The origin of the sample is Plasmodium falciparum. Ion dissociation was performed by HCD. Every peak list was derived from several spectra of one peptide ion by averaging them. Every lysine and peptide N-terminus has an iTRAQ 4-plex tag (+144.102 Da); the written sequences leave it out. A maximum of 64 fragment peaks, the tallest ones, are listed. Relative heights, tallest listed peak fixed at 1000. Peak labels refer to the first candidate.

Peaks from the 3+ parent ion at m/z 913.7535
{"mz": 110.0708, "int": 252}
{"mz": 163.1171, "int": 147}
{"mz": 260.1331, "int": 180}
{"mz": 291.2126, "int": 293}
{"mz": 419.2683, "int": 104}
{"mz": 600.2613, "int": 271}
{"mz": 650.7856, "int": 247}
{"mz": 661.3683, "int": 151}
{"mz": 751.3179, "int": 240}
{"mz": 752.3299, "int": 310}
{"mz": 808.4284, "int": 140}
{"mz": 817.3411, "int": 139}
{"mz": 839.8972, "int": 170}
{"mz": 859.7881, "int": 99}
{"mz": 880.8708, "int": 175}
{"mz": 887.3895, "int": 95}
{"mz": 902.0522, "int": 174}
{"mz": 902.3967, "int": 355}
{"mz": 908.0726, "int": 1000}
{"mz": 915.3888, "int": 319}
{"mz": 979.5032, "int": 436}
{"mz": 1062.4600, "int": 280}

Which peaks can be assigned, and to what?
291.2126 y1, 419.2683 y2, 661.3683 y4, 808.4284 y5, 979.5032 y7, 260.1331 b1, 752.3299 b5, 915.3888 b6, 1062.4600 b7, 600.2613 b8 2+, 650.7856 b9 2+, 751.3179 b11 2+, 880.8708 b13 2+, 887.3895 a6, 908.0726 parent-NH3 3+, 110.0708 H immonium

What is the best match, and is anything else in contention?
DYTNNYFHTSNMQGNFNQQK
Probability: 0.99
Other possibilities: none

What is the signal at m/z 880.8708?
The identity of the m/z 880.8708 peak is b13 2+: the first 13 residues (DYTNNYFHTSNMQ), charge 2+.

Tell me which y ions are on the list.
y1, y2, y4, y5 and y7.